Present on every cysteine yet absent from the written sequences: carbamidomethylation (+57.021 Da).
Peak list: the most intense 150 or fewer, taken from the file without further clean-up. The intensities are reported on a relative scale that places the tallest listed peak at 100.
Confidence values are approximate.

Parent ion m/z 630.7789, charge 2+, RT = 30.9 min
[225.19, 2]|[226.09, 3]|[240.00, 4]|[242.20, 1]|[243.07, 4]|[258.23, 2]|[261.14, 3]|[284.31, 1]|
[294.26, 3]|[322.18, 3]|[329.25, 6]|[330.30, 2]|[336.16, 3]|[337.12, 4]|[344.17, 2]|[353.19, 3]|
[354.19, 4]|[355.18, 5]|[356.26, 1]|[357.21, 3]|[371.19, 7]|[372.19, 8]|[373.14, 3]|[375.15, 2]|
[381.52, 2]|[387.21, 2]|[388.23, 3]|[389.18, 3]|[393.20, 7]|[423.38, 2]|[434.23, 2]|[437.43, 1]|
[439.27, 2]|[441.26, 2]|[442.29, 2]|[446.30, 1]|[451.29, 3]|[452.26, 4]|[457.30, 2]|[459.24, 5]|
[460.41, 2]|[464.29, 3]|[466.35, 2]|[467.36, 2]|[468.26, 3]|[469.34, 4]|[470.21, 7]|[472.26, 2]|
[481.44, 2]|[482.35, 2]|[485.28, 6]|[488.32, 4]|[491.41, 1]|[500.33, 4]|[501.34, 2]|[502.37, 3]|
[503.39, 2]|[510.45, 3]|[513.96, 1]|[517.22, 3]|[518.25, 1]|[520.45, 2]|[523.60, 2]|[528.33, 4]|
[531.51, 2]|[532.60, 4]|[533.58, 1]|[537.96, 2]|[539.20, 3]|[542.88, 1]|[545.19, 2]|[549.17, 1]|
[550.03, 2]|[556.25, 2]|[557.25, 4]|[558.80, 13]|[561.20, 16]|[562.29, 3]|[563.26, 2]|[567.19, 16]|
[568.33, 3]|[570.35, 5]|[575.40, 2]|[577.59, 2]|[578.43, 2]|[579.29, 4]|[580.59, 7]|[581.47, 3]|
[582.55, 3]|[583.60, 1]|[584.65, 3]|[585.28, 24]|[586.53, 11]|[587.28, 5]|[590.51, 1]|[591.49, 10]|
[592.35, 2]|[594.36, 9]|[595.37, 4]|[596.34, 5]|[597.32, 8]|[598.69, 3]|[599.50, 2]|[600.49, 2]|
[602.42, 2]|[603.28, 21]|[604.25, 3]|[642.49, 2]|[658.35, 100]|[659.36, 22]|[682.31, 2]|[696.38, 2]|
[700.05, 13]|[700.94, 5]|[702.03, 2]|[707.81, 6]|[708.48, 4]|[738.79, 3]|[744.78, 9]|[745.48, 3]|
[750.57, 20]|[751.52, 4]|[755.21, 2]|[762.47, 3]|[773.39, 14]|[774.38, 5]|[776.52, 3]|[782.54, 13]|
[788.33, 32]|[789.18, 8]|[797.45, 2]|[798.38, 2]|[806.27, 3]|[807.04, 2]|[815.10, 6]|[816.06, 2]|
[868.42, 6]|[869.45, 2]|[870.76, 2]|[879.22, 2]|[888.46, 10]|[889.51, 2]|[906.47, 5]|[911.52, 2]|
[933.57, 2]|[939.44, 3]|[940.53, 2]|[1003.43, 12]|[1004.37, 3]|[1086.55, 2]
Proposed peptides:
- GSIDDDPPAAM(+15.99)R, 99%
Formula: C50H81N15O21S
Theoretical neutral mass: 1259.5452 Da
Precursor mass error: -1.6 ppm
Explained intensity: 38%
Backbone bonds with an ion: 10 of 11
From protein: DNA topoisomerase (ATP-hydrolyzing) (parC, Q602B6)
Position in protein: 110-121
Organism: Mesomycoplasma hyopneumoniae
Observed mass: 1259.543 Da
Peaks accounted for:
y2+: 322.18
b4-H2O+: 355.18
b4-H2O+ isotope: 356.26
y3+: 393.20
y4+: 464.29
b5-H2O+: 470.21
y10++: 558.80
y5+: 561.20
y5+ isotope: 562.29
b6-H2O+: 585.28
b6+: 603.28
b6+ isotope: 604.25
y6+: 658.35
y6+ isotope: 659.36
y7+: 773.39
y7+ isotope: 774.38
b9+: 868.42
b9+ isotope: 869.45
y8+: 888.46
y8+ isotope: 889.51
b10+: 939.44
b10+ isotope: 940.53
y9+: 1003.43
y9+ isotope: 1004.37
b11+: 1086.55

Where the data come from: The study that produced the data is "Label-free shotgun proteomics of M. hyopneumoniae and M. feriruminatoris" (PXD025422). The study's record names Mesomycoplasma hyopneumoniae 232 and Mycoplasma feriruminatoris. Sample conditions: strain: 232; material: cells; medium: Hayflick medium without glucose with 0.5% sodium pyruvate; time: 48 h growth. The sample was digested using trypsin. Fragmentation: CID; instrument: LTQ Orbitrap Velos. Fragment masses are of low resolution, good to about 0.5 m/z.